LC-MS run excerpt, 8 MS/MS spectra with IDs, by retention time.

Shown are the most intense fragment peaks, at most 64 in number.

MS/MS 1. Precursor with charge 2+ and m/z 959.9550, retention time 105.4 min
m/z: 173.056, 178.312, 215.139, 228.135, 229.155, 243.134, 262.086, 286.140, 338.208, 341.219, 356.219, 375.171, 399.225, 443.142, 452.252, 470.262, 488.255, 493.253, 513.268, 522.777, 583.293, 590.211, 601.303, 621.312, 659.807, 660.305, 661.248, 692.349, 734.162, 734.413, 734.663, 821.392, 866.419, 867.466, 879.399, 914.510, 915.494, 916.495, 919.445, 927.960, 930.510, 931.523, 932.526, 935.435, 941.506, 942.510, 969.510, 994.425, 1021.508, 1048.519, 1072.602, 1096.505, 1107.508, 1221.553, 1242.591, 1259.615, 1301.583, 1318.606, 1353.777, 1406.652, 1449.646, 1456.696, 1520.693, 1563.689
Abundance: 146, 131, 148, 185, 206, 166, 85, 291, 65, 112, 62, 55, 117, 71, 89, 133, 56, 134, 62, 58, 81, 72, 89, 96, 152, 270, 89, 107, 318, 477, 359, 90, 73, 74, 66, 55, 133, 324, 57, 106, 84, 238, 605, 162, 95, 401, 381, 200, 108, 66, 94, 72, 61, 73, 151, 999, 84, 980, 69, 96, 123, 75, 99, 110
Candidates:
* EILNMPNLN(+0.98)EEQRNGF 99%
Formula: C81H127N23O29S
Precursor mass error: +3.3 ppm
Precursor neutral mass: 1917.895 Da
Fragment assignments: a2 at 215.139 | b2 at 243.134 | b3-H2O at 338.208 | ILN internal at 341.219 | b3 at 356.219 | b4-H2O at 452.252 | b4 at 470.262 | y4 at 493.253 | b5-H2O at 583.293 | b5 at 601.303 | y5 at 621.312 | y11(2+) at 659.807 | y7 at 879.399 | y8 at 994.425 | y9 at 1107.508 | y10 at 1221.553 | y11-NH3 at 1301.583 | y11 at 1318.606 | y12 at 1449.646 | y13 at 1563.689

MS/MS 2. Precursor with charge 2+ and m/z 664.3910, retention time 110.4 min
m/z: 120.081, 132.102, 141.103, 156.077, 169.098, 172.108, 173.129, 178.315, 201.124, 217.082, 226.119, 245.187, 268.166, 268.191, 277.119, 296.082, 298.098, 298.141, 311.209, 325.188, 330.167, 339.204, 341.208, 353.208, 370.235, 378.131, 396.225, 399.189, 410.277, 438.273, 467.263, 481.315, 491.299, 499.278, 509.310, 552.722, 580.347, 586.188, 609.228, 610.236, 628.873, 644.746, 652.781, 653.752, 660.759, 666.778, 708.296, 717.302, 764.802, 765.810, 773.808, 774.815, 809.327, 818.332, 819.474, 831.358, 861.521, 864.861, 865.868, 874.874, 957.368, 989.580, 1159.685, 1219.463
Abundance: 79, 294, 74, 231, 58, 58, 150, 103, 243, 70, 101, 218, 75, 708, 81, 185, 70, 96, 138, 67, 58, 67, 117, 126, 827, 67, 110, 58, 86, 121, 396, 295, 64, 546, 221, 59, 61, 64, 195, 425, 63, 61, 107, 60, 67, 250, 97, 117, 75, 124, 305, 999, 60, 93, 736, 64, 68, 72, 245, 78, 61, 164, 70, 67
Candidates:
* APGLGLPAALPTLH 99%
Formula: C62H102N16O16
Precursor mass error: +1.1 ppm
Precursor neutral mass: 1326.767 Da
Fragment assignments: a2 at 141.103 | y1 at 156.077 | b2 at 169.098 | b3 at 226.119 | PGL internal at 268.166 | a4 at 311.209 | PGLG internal at 325.188 | b4 at 339.204 | b5 at 396.225 | PGLGL internal at 438.273 | y4 at 467.263 | a6 at 481.315 | b6-H2O at 491.299 | b6 at 509.310 | y5 at 580.347 | y13(2+) at 628.873 | y8 at 819.474 | b10 at 861.521 | y10 at 989.580 | y12 at 1159.685

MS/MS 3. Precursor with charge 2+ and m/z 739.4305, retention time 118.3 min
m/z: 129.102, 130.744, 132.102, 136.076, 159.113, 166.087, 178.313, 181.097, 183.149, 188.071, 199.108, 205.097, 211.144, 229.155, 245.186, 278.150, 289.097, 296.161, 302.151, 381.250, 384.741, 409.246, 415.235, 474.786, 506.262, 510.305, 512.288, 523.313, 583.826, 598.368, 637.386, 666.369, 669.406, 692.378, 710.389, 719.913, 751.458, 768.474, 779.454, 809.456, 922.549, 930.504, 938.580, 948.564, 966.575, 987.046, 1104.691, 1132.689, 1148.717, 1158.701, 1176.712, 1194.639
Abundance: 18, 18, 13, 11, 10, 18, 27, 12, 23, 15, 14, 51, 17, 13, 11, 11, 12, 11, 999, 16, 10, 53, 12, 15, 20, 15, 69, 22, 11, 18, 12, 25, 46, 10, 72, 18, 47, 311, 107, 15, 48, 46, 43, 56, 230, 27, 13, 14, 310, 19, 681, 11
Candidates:
* TGARIVAVPTPLPW 99%
Formula: C70H112N18O17
Precursor mass error: +0.8 ppm
Precursor neutral mass: 1476.846 Da
Fragment assignments: PT-H2O internal at 181.097 | PL-CO internal at 183.149 | PT internal at 199.108 | y1 at 205.097 | PL internal at 211.144 | PTP-H2O internal at 278.150 | PTP internal at 296.161 | y2 at 302.151 | b8(2+) at 384.741 | PTPL internal at 409.246 | y3 at 415.235 | b10-H2O(2+) at 474.786 | y4 at 512.288 | b11-H2O(2+) at 523.313 | b6 at 598.368 | b13(2+) at 637.386 | b7 at 669.406 | y6-H2O at 692.378 | y6 at 710.389 | b8 at 768.474 | y7 at 809.456 | a10 at 938.580 | b10-H2O at 948.564 | b10 at 966.575 | a12 at 1148.717 | b12-H2O at 1158.701 | b12 at 1176.712

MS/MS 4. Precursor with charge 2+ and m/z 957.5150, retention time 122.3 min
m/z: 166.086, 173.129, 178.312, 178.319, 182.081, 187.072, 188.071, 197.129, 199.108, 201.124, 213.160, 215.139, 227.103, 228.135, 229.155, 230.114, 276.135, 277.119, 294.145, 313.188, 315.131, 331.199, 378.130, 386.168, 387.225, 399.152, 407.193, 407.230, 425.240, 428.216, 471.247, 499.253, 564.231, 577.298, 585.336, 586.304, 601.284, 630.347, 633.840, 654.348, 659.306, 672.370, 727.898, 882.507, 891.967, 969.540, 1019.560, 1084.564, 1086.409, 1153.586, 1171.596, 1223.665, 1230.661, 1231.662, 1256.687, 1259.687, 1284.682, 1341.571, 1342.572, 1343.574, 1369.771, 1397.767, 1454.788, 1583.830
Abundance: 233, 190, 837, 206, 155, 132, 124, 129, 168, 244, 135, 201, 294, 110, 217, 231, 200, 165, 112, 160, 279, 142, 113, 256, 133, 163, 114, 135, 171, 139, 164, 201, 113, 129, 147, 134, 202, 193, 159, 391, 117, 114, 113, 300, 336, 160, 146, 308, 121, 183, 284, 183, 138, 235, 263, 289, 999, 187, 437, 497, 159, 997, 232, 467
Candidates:
* SIEVRSPLSDSILGEQAL 99%
Formula: C82H140N22O30
Precursor mass error: +2.5 ppm
Precursor neutral mass: 1913.015 Da
Fragment assignments: a2 at 173.129 | GE internal at 187.072 | b2 at 201.124 | y3-H2O at 313.188 | GEQ internal at 315.131 | y3 at 331.199 | GEQA internal at 386.168 | LGEQ internal at 428.216 | y5-H2O at 499.253 | b11-H2O(2+) at 577.298 | b5 at 585.336 | b11(2+) at 586.304 | y6 at 630.347 | b12-H2O(2+) at 633.840 | b6 at 672.370 | b14(2+) at 727.898 | b8 at 882.507 | b17(2+) at 891.967 | b9 at 969.540 | b10 at 1084.564 | b11-H2O at 1153.586 | b11 at 1171.596 | a12 at 1256.687 | b12 at 1284.682 | a13 at 1369.771 | b13 at 1397.767 | b14 at 1454.788 | b15 at 1583.830

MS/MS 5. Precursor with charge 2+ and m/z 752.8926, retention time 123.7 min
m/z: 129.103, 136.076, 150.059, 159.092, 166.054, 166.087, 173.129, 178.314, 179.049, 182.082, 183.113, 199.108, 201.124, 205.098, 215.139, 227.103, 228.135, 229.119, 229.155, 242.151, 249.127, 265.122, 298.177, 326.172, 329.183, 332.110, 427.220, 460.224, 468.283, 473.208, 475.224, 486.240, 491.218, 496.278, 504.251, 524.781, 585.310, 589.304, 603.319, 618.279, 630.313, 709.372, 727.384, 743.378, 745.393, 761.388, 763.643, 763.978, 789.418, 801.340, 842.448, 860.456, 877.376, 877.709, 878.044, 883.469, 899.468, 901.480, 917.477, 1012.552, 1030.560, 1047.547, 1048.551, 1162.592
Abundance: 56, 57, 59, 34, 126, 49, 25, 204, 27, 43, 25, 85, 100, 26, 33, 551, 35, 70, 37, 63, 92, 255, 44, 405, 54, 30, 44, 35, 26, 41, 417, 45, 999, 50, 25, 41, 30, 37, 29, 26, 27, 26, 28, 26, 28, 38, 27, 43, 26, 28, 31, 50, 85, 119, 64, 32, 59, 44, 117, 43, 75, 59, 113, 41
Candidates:
* LQSM(+15.99)ITAVGIPEVM 99%
Formula: C65H113N15O21S2
Precursor mass error: +2.0 ppm
Precursor neutral mass: 1503.771 Da
Fragment assignments: y1 at 150.059 | AVG internal at 228.135 | b2 at 242.151 | y2 at 249.127 | PEV internal at 326.172 | b3 at 329.183 | y4 at 475.224 | b5 at 589.304 | b7-H2O at 743.378 | b7 at 761.388 | b8-H2O at 842.448 | b8 at 860.456 | b9-H2O at 899.468 | b9 at 917.477 | b10-H2O at 1012.552 | b10 at 1030.560

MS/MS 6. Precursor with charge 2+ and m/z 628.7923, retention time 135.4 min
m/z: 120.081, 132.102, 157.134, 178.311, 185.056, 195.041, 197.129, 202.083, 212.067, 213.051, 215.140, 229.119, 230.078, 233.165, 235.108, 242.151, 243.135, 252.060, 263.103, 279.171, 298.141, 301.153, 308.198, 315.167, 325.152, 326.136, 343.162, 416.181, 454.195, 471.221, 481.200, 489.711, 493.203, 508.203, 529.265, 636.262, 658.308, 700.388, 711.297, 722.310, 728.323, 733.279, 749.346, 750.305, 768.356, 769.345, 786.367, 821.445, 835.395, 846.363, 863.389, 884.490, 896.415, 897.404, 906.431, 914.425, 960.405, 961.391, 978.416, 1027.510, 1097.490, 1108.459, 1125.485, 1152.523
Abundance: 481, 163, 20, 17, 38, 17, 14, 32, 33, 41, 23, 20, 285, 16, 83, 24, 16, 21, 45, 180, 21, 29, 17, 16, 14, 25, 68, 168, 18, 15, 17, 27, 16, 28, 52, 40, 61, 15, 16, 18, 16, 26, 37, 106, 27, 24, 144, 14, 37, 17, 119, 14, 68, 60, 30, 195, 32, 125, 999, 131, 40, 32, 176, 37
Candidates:
* DNLQQEIDFL with a sodium ion in place of a proton (+21.982 Da) (unlocalised) 90%
Precursor neutral mass: 1255.570 Da
Fragment assignments: imm(F) at 120.081 | y1 at 132.102 | a2 at 202.083 | b2-H2O at 212.067 | b2-NH3 at 213.051 | EI-CO internal at 215.140 | b2 at 230.078 | LQ internal at 242.151 | EI internal at 243.135 | y2 at 279.171 | a3 at 315.167 | b3-H2O at 325.152 | b3-NH3 at 326.136 | b3 at 343.162 | y3 at 416.181 | b4-NH3 at 454.195 | b4 at 471.221 | QEID(+21.98) internal at 508.203 | y4 at 529.265 | y5 at 658.308 | b6-NH3 at 711.297 | b6 at 728.323 | y6-H2O at 768.356 | y6-NH3 at 769.345 | y6 at 786.367 | y7-H2O at 896.415 | y7-NH3 at 897.404 | y7 at 914.425 | b8-H2O at 960.405 | b8-NH3 at 961.391 | b8 at 978.416 | y8 at 1027.510 | a9 at 1097.490 | b9-NH3 at 1108.459 | b9 at 1125.485

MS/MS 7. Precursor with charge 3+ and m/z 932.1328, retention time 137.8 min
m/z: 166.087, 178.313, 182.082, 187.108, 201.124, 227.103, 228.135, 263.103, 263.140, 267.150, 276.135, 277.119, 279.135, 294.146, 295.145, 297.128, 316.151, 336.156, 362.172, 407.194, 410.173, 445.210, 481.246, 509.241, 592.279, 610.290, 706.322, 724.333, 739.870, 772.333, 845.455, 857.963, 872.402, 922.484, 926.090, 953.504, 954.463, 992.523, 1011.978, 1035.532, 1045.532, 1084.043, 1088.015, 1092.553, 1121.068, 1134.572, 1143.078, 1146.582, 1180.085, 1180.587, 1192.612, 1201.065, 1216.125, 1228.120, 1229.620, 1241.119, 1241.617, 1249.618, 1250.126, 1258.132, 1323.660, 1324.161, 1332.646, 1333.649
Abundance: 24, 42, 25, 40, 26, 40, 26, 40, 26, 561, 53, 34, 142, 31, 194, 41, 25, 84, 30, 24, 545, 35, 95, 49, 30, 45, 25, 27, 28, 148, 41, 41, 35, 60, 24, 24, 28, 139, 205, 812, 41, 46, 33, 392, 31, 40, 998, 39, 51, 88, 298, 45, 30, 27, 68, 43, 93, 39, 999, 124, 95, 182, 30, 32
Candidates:
* FFN(+0.98)VTNPEEILRGETPRVEEVGPY picked at isotope +1 90%
Formula: C126H189N31O41
Precursor neutral mass: 2793.377 Da (M+1 peak)
Fragment assignments: y1 at 182.082 | VT internal at 201.124 | PE internal at 227.103 | FN(+0.98) internal at 263.103 | a2 at 267.150 | y2 at 279.135 | b2 at 295.145 | N(+0.98)VT internal at 316.151 | y3 at 336.156 | FN(+0.98)V internal at 362.172 | b3 at 410.173 | a4 at 481.246 | b4 at 509.241 | b5-H2O at 592.279 | b5 at 610.290 | b6-H2O at 706.322 | b6 at 724.333 | y15(2+) at 857.963 | y16(2+) at 922.484 | y18(2+) at 1035.532 | y9 at 1045.532 | y19-NH3(2+) at 1084.043 | y19(2+) at 1092.553 | y20-NH3(2+) at 1134.572 | y20(2+) at 1143.078 | y10 at 1146.582 | b20(2+) at 1180.085 | b20(2+)+i at 1180.587 | y21(2+) at 1192.612 | b21(2+) at 1229.620 | y22-H2O(2+) at 1241.119 | y22-NH3(2+) at 1241.617 | b22-NH3(2+) at 1249.618 | y22(2+) at 1250.126 | b22(2+) at 1258.132 | y23(2+) at 1323.660 | y23(2+)+i at 1324.161 | y12 at 1332.646 | y12+i at 1333.649

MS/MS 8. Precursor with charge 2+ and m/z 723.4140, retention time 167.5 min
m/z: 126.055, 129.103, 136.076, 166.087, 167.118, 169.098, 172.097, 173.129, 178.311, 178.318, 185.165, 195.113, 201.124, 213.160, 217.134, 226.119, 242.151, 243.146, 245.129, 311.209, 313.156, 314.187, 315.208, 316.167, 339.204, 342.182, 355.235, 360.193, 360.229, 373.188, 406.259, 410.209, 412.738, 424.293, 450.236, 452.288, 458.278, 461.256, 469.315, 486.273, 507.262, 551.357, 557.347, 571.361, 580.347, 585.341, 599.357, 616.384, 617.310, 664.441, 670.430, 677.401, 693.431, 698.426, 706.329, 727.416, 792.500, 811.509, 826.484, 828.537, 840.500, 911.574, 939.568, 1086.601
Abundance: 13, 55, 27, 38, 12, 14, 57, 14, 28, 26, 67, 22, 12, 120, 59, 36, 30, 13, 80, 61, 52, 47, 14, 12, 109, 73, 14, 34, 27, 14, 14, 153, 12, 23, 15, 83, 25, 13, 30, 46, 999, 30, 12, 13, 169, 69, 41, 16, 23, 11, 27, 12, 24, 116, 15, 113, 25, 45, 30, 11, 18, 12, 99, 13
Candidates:
* IVFPAGILQPPFF 99%
Formula: C75H108N14O15
Precursor mass error: +1.1 ppm
Precursor neutral mass: 1444.813 Da
Fragment assignments: y1 at 166.087 | PP-CO internal at 167.118 | PA internal at 169.098 | a2 at 185.165 | PP internal at 195.113 | b2 at 213.160 | FP-CO internal at 217.134 | QP internal at 226.119 | LQ internal at 242.151 | FP internal at 245.129 | y2 at 313.156 | FPA internal at 316.167 | LQP internal at 339.204 | PPF internal at 342.182 | ILQ internal at 355.235 | b3 at 360.229 | FPAG internal at 373.188 | y3 at 410.209 | ILQP internal at 452.288 | y4 at 507.262 | a6 at 557.347 | PAGILQ internal at 580.347 | b6 at 585.341 | a7 at 670.430 | b7 at 698.426 | b8 at 811.509 | a9 at 911.574 | b9 at 939.568 | y10 at 1086.601

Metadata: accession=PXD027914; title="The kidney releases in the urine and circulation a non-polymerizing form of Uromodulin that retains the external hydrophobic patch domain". organism=Homo sapiens. Recorded for this sample: method: Orbitrap Fusion Lumos, chymotrypsin digest, EThcD. For digestion, chymotrypsin was used. How were the ions fragmented? By HCD.